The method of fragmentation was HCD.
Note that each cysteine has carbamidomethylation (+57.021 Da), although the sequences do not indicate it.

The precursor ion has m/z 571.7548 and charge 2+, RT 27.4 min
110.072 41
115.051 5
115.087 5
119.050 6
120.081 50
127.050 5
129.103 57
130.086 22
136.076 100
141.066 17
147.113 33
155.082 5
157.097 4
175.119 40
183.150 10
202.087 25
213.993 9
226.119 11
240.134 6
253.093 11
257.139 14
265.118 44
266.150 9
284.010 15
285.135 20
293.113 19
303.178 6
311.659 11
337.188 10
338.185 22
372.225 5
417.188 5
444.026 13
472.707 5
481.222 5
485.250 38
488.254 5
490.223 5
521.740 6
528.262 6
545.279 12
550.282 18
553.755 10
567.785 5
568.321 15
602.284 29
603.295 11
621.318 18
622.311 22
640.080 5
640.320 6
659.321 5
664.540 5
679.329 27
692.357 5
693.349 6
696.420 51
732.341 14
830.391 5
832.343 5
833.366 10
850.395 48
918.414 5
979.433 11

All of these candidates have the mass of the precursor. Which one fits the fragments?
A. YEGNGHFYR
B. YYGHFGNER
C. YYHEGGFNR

A, peptide YEGNGHFYR. Count of matched b and y ions: 10 for A, 3 for B and 5 for C.

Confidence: 99%
Annotated peaks: {"110.072": "imm H", "120.081": "imm F", "136.076": "imm Y", "175.119": "y1", "257.139": "int(HF-CO)", "265.118": "a2", "285.135": "int(HF)", "293.113": "b2", "311.659": "y4^2+", "338.185": "y2", "417.188": "y7-NH3^2+", "481.222": "y8-H2O^2+", "485.250": "y3", "490.223": "y8^2+", "622.311": "y4", "679.329": "y5", "833.366": "y7-NH3", "850.395": "y7", "979.433": "y8"}